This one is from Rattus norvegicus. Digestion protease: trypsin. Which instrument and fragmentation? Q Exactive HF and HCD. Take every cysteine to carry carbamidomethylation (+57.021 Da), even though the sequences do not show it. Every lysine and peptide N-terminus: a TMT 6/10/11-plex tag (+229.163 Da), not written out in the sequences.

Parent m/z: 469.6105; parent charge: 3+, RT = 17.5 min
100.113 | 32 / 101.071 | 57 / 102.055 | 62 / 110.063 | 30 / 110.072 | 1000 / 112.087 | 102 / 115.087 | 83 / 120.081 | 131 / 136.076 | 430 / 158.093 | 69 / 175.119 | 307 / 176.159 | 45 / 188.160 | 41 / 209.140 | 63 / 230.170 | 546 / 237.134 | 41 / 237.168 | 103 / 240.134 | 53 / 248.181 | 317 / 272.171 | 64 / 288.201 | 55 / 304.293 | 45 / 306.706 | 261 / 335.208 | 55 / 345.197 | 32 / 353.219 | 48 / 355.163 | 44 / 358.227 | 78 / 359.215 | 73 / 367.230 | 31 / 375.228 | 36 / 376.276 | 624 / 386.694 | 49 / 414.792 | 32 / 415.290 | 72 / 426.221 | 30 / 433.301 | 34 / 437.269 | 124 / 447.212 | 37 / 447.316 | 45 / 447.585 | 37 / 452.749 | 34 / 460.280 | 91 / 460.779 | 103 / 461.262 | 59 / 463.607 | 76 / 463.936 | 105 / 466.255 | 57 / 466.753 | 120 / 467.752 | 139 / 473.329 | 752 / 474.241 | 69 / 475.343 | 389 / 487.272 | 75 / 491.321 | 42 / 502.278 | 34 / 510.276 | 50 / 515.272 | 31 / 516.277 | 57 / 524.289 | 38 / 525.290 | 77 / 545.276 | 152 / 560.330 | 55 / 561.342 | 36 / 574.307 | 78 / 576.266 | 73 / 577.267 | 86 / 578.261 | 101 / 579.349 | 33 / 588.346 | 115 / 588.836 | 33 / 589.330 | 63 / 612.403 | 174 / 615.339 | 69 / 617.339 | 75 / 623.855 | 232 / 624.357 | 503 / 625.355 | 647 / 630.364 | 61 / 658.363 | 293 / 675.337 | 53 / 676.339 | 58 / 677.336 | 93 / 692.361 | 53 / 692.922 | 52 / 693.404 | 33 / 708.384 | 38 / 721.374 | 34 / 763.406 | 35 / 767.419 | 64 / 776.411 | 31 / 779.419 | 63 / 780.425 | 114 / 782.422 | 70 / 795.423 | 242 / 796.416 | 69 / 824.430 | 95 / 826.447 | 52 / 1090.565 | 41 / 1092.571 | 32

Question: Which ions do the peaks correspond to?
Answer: y1 +K = 376.28 | y2 +V = 475.34 | y3 +H = 612.40 | y3 2+ = 306.71 | b1 +E = 359.22 | b2 +D = 474.24 | b3 +A = 545.28 | b4 +L = 658.36 | b5 +H = 795.42 | b7 2+ +HV = 516.28 | a4 = 630.36 | p-H2O 3+ = 463.61 | p-NH3 3+ = 463.94 | immonium E = 102.06 | immonium H = 110.07 | cleaved tag = 230.17

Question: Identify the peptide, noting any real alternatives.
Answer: EDALHHVK
Estimated confidence: firm

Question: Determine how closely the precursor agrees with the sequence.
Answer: Computed m/z 469.6101, giving +0.9 ppm error.

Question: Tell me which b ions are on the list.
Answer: b1, b2, b3, b4, b5 and b7.

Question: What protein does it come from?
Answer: A-kinase anchor protein 13 (Akap13, F1M3G7), residues 1078 to 1085.

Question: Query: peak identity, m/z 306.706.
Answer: The ion y3 2+ gives the peak at m/z 306.706; it corresponds to the last 3 residues (HVK), charge 2+.